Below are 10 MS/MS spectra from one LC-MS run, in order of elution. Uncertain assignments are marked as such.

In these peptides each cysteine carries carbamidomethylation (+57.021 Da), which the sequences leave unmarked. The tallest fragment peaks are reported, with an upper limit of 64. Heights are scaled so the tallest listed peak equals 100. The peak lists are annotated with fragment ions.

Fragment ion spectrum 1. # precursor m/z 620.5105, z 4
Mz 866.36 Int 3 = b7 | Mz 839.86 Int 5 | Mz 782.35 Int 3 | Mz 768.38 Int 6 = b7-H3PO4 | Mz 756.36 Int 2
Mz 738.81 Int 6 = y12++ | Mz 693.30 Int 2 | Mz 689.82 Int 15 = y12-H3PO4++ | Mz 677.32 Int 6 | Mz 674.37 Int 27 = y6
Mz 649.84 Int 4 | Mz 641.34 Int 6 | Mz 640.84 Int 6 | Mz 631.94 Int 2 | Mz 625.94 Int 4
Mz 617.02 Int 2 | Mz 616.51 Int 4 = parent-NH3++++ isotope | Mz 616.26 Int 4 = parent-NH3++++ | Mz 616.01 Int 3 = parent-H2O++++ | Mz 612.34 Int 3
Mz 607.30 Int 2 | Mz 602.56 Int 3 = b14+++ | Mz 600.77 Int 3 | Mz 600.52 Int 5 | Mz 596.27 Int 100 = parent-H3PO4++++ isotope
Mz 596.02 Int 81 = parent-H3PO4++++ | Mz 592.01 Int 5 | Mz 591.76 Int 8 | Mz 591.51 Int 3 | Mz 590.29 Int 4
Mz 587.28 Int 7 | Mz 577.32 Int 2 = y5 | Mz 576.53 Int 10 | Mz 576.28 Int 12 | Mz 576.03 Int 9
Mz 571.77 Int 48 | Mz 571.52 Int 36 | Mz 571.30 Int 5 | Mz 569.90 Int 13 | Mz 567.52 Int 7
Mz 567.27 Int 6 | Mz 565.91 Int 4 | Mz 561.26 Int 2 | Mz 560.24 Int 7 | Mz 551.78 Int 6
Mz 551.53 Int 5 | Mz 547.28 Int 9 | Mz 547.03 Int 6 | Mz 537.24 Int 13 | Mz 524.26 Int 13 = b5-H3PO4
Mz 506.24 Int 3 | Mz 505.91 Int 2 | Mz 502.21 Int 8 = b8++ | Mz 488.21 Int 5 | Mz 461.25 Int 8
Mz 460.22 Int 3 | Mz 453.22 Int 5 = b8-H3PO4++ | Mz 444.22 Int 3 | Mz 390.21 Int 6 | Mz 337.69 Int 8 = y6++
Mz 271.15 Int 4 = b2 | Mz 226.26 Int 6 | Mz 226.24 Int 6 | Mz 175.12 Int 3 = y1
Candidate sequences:
1) NRPSS(ph)PFHPSQS(ph)RS(ph)PPPHAR [outside chance]
2) NRPSS(ph)PFHPS(ph)QSRS(ph)PPPHAR [outside chance]
3) NRPS(ph)SPFHPSQS(ph)RS(ph)PPPHAR [outside chance]
4) NRPS(ph)SPFHPS(ph)QSRS(ph)PPPHAR [outside chance]

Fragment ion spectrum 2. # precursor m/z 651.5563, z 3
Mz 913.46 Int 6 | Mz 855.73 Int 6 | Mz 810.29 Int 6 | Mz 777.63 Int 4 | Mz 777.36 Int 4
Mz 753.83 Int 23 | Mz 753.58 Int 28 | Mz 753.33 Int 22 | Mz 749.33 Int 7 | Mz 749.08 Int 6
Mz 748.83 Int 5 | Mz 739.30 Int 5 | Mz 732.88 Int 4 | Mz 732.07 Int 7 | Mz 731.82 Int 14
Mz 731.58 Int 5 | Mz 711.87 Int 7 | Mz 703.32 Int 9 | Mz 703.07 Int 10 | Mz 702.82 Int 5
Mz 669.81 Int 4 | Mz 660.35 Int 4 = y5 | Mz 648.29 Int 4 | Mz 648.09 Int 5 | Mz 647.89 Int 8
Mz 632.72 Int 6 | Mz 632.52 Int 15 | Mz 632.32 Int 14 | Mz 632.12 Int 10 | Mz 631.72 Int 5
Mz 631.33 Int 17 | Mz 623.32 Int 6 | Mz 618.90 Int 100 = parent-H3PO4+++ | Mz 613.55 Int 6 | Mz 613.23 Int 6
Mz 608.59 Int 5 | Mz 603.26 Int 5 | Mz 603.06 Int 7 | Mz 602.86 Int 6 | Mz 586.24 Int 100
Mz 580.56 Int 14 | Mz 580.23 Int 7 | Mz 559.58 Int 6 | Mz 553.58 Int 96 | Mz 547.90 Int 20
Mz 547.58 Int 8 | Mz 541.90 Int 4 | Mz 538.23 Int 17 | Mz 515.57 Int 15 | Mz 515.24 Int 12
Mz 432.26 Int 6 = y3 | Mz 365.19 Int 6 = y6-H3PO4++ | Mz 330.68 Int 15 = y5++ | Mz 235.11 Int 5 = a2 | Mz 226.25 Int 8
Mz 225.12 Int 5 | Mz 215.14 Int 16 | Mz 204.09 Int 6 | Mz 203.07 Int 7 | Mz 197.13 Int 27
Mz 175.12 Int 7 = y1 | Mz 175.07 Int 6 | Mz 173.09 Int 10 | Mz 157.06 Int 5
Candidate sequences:
1) DFS(ph)REDS(ph)ES(ph)PMKER [uncertain]

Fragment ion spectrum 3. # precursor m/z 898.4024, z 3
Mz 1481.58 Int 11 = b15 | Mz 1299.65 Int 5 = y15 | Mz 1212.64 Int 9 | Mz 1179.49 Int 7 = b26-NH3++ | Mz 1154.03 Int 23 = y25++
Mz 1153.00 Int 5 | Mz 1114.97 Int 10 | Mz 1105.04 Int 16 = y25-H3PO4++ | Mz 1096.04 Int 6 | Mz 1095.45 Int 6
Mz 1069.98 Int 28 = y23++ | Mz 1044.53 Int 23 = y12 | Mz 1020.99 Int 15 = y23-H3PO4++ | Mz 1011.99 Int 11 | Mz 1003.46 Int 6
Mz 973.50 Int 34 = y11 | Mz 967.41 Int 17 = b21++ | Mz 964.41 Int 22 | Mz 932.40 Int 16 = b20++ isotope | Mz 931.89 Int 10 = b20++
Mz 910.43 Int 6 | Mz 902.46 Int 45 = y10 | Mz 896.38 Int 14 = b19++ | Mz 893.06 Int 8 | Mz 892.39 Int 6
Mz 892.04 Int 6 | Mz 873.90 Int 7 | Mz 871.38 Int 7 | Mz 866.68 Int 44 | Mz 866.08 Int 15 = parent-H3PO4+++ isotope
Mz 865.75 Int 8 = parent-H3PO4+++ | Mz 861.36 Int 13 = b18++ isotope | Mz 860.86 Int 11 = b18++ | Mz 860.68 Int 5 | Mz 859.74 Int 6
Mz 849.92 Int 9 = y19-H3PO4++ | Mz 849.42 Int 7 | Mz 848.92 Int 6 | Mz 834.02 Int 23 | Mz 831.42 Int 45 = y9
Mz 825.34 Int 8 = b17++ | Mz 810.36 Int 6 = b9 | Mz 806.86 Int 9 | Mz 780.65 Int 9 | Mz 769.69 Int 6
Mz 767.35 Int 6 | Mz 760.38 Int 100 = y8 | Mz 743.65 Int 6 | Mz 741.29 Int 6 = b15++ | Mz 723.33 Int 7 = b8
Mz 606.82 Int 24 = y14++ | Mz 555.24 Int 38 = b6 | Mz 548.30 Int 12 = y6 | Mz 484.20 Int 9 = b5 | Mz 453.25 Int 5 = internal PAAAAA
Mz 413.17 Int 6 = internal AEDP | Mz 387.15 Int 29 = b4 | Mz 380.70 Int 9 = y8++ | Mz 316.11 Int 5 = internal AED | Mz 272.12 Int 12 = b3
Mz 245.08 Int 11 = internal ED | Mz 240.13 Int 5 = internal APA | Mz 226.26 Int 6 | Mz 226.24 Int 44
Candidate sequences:
1) AAEDPAPASSSS(ph)KDSPAAAAAPDGATATK [uncertain]
2) AAEDPAPASSS(ph)SKDSPAAAAAPDGATATK [outside chance]
3) AAEDPAPASSSSKDS(ph)PAAAAAPDGATATK [outside chance]
4) AAEDPAPASS(ph)SSKDSPAAAAAPDGATATK [outside chance]

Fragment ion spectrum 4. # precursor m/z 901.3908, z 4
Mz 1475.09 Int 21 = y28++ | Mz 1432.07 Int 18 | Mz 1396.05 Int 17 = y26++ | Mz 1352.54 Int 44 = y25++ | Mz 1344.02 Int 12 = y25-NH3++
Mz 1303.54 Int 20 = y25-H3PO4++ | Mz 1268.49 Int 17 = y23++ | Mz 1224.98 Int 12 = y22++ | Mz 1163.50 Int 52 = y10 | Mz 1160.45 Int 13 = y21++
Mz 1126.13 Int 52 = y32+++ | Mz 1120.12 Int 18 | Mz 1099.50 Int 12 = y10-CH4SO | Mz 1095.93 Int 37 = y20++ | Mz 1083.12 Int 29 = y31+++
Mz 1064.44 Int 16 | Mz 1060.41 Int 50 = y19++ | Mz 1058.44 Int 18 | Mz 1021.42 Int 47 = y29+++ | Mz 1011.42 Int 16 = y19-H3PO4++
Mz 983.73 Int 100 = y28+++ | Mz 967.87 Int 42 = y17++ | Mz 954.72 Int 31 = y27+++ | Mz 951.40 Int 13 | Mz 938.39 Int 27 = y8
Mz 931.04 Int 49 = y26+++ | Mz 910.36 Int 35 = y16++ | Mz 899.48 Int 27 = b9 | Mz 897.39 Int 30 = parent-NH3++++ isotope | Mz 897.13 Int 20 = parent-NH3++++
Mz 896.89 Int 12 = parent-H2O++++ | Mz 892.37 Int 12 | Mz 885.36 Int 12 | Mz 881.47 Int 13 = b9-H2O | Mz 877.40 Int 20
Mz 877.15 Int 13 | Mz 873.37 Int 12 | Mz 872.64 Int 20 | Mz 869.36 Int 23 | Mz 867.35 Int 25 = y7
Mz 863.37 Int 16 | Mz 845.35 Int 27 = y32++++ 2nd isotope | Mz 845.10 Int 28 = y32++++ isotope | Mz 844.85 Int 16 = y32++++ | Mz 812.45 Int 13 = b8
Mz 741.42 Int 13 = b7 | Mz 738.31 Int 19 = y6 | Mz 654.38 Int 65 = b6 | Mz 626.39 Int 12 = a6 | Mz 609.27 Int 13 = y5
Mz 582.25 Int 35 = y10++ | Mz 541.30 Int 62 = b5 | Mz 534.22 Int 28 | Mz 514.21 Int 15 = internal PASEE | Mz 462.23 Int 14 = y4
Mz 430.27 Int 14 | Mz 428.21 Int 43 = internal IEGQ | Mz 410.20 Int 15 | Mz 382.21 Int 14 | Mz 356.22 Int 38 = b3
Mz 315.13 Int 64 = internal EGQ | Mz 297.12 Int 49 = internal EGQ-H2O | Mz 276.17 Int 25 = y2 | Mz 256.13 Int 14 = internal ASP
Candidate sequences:
1) LIEGQISASPASEEAGQN(deam)GHHAS(ph)SPQAEEM(ox)GETR [probable]
Modifications: deamidation on N18, phosphorylation on S23 and oxidation on M30
Theoretical neutral mass: 3601.5264 Da
Cleavages seen: 21 of 33

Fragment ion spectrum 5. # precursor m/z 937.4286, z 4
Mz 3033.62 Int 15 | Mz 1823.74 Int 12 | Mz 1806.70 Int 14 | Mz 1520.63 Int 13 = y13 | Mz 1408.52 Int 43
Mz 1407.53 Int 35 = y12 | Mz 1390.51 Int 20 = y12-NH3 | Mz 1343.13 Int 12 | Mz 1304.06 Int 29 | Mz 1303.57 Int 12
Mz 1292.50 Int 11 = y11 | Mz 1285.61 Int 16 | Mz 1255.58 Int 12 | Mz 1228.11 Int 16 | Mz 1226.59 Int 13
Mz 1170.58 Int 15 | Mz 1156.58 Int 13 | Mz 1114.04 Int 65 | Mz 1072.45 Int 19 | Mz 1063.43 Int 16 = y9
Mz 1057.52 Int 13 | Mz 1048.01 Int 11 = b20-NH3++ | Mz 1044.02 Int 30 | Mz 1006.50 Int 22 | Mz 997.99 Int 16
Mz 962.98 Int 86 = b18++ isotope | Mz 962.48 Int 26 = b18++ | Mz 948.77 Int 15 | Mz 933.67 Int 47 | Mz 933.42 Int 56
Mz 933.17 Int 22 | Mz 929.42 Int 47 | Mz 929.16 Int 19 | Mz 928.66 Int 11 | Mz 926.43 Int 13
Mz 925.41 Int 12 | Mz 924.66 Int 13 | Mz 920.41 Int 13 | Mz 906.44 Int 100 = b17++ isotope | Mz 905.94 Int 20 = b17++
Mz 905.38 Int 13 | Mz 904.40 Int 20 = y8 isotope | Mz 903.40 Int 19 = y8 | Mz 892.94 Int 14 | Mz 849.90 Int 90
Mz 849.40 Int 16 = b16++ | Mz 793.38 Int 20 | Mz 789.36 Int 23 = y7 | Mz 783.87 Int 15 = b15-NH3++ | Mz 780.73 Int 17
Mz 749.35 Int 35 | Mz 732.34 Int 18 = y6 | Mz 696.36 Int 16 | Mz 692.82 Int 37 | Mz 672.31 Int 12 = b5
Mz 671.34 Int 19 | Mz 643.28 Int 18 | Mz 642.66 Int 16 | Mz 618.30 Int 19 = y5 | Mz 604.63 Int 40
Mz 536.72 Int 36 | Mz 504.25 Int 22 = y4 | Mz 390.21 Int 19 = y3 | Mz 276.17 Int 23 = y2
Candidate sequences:
1) RREDN(deam)GNNNGGVVISNIISTNIDDNCNGNNNNTR picked at isotope +1 [favoured]
2) RREDNGNNN(deam)GGVVISNIISTNIDDNCNGNNNNTR picked at isotope +1 [outside chance]

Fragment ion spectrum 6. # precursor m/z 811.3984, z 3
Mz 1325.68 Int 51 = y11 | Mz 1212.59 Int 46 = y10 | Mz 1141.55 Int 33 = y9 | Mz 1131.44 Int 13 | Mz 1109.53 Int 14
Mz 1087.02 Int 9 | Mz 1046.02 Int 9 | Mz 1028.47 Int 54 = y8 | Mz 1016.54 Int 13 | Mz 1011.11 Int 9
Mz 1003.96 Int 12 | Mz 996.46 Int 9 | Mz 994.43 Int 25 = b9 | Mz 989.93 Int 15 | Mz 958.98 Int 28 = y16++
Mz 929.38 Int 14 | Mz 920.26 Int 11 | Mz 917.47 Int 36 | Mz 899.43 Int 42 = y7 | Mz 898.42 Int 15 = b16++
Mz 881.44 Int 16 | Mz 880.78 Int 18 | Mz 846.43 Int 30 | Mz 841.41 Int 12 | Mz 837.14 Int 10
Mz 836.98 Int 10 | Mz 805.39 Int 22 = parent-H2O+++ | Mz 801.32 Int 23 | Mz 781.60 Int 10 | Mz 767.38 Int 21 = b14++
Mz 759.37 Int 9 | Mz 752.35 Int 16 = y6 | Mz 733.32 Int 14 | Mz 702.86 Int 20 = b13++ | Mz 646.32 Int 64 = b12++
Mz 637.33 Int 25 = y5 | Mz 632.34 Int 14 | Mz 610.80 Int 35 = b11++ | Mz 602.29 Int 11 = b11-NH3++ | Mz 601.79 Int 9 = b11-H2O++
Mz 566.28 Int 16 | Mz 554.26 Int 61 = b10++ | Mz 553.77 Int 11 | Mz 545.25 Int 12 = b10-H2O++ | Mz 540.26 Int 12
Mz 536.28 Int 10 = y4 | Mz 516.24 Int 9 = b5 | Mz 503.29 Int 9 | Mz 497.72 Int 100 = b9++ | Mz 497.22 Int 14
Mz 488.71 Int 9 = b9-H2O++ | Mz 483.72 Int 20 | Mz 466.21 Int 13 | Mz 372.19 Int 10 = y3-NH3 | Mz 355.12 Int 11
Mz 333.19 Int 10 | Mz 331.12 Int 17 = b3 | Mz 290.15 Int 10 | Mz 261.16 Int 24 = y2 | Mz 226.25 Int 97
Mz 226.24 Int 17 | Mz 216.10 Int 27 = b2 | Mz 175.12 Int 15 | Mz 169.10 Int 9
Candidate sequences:
1) TNDGKPEN(deam)HILAIEFDTFQNK [probable]
Modifications: deamidation on N8
Theoretical neutral mass: 2431.1656 Da
Cleavages seen: 13 of 20
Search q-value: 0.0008

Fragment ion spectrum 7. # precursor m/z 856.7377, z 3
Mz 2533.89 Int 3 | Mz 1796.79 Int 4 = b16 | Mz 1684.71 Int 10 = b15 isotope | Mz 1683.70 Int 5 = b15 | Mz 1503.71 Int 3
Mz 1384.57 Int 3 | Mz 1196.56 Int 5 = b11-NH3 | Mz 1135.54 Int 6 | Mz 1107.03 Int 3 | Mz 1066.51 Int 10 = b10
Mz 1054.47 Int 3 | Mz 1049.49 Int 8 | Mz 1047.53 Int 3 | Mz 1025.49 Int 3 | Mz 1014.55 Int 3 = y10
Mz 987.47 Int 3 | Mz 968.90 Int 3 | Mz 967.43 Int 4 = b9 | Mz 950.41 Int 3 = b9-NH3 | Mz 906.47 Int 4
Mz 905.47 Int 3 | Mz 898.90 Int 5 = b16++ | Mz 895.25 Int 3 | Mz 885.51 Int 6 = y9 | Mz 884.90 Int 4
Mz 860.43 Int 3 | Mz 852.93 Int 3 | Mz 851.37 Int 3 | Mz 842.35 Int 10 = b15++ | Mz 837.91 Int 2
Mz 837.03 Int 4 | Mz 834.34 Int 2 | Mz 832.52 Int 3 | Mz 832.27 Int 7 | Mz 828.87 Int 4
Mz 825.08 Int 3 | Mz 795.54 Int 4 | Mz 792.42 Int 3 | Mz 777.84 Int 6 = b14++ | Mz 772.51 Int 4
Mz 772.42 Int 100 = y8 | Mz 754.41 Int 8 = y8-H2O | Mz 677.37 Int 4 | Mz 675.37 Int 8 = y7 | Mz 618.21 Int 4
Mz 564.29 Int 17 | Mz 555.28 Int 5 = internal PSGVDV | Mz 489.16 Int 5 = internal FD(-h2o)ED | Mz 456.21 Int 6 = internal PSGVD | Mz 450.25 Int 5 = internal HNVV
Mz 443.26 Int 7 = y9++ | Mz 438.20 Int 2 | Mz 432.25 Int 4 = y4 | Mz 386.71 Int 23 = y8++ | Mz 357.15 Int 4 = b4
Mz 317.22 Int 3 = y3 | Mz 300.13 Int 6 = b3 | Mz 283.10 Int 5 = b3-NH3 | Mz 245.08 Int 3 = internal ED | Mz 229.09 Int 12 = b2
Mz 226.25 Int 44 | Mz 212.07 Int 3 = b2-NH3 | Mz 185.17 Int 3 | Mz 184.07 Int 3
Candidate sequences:
1) NNAGYPHNVVFD(-h2o)EDEIPSGVDVAK [outside chance]
2) NNAGYPHNVVFDED(-h2o)EIPSGVDVAK [outside chance]
3) NNAGYPHNVVFDE(-h2o)DEIPSGVDVAK [outside chance]

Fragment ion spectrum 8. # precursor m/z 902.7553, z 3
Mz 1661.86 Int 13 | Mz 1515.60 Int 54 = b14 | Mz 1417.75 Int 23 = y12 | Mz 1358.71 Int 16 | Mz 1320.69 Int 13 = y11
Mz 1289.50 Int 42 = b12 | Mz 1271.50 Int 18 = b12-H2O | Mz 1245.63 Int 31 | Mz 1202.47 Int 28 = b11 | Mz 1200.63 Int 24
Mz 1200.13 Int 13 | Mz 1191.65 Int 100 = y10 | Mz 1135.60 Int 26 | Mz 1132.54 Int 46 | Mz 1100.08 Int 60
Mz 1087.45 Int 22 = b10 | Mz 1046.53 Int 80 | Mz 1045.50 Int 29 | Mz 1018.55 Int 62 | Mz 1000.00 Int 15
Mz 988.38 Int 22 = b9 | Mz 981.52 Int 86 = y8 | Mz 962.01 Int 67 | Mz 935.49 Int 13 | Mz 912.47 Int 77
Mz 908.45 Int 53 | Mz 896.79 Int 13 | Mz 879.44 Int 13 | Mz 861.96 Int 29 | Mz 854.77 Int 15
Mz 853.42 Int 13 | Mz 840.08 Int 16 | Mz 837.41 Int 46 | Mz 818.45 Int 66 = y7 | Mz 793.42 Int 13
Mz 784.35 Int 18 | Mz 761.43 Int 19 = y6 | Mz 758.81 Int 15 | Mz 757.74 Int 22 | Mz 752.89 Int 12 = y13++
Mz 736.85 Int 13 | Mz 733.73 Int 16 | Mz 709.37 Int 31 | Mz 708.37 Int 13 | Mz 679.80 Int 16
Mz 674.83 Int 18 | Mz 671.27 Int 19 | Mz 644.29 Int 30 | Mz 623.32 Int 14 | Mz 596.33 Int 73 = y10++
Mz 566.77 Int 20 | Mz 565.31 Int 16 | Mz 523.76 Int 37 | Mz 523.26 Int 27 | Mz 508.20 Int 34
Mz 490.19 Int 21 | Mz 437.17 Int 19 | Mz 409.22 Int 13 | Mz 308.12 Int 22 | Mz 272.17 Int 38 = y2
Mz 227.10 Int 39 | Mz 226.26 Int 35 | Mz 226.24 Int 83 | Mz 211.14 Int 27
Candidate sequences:
1) N(deam)DNSHGTNFVDSPEPIYGTQFLPR [outside chance]
2) NDN(deam)SHGTNFVDSPEPIYGTQFLPR [outside chance]
3) NDNSHGTN(deam)FVDSPEPIYGTQFLPR [outside chance]

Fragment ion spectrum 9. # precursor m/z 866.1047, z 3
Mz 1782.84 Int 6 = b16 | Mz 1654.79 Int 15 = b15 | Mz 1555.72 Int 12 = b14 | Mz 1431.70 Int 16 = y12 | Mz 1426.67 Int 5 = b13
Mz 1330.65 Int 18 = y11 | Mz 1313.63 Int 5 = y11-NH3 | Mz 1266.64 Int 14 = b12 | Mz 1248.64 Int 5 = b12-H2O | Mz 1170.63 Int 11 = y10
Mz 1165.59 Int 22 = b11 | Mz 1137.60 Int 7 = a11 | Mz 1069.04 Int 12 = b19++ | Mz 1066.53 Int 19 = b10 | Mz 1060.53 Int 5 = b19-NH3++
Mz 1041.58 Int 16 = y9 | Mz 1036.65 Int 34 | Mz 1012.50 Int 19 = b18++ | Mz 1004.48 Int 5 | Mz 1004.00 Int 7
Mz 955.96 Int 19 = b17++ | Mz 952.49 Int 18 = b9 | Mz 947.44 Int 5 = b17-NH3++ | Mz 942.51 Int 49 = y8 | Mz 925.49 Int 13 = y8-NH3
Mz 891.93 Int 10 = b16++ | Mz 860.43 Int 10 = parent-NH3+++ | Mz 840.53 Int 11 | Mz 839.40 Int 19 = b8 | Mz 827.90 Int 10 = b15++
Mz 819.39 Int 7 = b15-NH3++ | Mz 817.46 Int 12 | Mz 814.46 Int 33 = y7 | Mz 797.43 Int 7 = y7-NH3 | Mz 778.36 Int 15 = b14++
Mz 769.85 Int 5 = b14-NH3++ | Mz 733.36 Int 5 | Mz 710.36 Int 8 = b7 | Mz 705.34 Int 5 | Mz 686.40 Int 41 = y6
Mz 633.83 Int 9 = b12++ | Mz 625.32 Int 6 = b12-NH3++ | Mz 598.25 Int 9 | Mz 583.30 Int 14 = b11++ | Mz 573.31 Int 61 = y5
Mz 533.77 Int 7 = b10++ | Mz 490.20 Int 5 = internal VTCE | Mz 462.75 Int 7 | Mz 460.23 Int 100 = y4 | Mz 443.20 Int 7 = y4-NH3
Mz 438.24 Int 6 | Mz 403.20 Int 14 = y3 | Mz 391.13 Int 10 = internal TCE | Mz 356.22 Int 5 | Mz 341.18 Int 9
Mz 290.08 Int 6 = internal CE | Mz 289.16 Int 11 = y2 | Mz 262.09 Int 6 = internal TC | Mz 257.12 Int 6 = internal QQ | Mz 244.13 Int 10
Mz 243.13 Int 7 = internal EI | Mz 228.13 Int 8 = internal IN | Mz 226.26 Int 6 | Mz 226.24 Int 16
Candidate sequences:
1) GRDT(-h2o)LGQEINVTCEVQQLLGNNR [uncertain]
2) GRD(-h2o)TLGQEINVTCEVQQLLGNNR [outside chance]

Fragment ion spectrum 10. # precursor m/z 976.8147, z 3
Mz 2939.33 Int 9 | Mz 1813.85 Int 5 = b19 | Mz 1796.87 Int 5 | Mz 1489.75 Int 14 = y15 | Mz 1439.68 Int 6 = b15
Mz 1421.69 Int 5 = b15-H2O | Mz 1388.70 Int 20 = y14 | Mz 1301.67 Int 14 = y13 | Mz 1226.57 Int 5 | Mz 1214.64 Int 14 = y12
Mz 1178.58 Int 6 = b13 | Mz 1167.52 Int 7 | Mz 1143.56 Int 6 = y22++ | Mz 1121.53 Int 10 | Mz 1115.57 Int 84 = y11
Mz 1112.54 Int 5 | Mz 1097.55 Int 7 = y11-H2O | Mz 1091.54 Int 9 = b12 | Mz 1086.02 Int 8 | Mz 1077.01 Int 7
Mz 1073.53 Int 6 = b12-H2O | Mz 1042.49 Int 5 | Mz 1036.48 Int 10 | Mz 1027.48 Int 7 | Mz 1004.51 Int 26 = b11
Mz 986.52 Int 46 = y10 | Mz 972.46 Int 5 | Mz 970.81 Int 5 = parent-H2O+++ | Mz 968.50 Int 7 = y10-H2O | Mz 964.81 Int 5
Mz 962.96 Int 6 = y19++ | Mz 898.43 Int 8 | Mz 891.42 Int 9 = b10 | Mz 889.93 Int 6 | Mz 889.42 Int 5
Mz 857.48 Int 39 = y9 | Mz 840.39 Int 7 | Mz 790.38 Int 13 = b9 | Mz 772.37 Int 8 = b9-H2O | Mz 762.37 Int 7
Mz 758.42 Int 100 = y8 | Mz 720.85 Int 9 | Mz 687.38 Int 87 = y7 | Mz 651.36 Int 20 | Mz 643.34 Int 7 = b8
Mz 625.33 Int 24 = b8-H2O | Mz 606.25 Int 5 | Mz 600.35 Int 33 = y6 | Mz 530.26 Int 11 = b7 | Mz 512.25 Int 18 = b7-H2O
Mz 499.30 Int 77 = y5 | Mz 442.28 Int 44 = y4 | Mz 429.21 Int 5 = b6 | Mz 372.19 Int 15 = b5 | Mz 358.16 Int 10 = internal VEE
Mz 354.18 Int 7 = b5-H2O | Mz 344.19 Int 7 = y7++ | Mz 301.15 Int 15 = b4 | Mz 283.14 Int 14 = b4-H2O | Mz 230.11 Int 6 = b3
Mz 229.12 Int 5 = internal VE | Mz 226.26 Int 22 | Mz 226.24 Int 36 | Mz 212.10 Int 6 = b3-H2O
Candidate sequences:
1) AASAAGTIM(ox)TLSSW(kyn)ATSSVEEVASTGPGIR [probable]
Modifications: oxidation on M9 and oxidation to kynurenine on W14
Theoretical neutral mass: 2927.4182 Da
Cleavages seen: 23 of 29
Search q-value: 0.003

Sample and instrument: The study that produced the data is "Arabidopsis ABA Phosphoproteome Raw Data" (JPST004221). Organism of origin: Arabidopsis thaliana. Experimental condition: strain: Col-0; genotype: wild type; material: shoot; treatment: abscisic acid (ABA); dose: 50 µM; time: 90 min; extract: phosphopeptide enrichment (HAMMOC). Enzyme: trypsin. For these measurements the instrument was Q Exactive and fragmentation was done by HCD.